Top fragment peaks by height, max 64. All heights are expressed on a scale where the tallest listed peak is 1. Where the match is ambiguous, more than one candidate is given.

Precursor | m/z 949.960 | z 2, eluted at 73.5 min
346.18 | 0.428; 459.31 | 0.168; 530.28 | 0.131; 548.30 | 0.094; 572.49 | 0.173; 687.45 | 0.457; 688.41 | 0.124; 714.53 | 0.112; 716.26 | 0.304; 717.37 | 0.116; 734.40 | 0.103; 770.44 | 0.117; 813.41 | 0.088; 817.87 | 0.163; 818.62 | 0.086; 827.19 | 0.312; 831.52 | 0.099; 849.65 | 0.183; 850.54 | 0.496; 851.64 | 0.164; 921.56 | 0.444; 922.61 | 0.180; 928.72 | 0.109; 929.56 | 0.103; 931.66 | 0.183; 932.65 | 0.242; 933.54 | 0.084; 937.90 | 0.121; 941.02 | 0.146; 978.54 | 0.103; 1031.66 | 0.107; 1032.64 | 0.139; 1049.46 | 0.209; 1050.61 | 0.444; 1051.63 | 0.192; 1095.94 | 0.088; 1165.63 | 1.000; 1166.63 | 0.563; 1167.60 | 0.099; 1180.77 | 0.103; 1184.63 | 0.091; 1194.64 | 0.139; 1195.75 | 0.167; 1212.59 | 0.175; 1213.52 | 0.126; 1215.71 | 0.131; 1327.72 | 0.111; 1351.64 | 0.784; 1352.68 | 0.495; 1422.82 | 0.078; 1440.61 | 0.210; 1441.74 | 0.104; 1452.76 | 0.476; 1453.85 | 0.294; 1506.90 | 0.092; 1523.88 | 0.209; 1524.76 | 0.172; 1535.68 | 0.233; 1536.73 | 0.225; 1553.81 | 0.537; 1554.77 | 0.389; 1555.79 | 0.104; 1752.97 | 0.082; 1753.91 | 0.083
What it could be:
1) FVEATWDEAYDLIAQK (confidence 0.99)
Molecular formula: C88H127N19O28; Intensity explained: 79%; Neutral mass: 1897.905 Da; Order not shown by the fragments: F1-V2, A14-Q15
Marked peaks: 346.18 = y3, 459.31 = y4, 530.28 = b5-H2O, 548.30 = b5, 572.49 = y5, 687.45 = y6, 688.41 = y6 iso1, 734.40 = b6, 827.19 = y14^2, 831.52 = b7-H2O, 850.54 = y7, 851.64 = y7 iso1, 921.56 = y8, 922.61 = y8 iso1, 941.02 = precursor-H2O^2, 978.54 = b8, 1032.64 = y9-H2O, 1049.46 = b9, 1050.61 = y9, 1051.63 = y9 iso1, 1165.63 = y10, 1166.63 = y10 iso1, 1184.63 = a10, 1194.64 = b10-H2O, 1212.59 = b10, 1213.52 = b10 iso1, 1327.72 = b11, 1351.64 = y11, 1352.68 = y11 iso1, 1422.82 = b12-H2O, 1440.61 = b12, 1441.74 = b12 iso1, 1452.76 = y12, 1453.85 = y12 iso1, 1523.88 = y13, 1524.76 = y13 iso1, 1535.68 = b13-H2O, 1536.73 = b13-H2O iso1, 1553.81 = b13, 1554.77 = b13 iso1, 1752.97 = b15, 1753.91 = b15 iso1

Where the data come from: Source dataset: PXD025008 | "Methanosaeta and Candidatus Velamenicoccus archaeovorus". Proteolytic enzyme: trypsin. Fragmentation by CID; spectra measured on LTQ Orbitrap Velos. Fragments were measured at unit resolution, so match them within 0.5 m/z.